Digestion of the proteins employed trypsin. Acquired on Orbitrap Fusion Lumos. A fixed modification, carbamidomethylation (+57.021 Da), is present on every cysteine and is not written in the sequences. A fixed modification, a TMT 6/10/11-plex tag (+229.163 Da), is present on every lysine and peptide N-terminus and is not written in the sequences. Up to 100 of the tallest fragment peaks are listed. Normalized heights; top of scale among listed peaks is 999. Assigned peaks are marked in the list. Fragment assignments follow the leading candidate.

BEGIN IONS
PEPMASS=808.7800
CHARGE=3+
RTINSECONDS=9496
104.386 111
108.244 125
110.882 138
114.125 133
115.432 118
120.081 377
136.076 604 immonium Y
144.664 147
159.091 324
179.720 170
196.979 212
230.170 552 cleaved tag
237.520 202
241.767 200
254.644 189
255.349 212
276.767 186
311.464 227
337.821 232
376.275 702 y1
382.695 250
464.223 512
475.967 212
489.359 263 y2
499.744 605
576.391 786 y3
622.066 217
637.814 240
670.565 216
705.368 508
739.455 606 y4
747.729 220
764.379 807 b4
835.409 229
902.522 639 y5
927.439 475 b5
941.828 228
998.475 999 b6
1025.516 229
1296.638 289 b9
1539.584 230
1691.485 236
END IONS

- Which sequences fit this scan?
  NYQEYALANIIYYSLK (prob. 99%)

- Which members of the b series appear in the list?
  b4, b5, b6 and b9.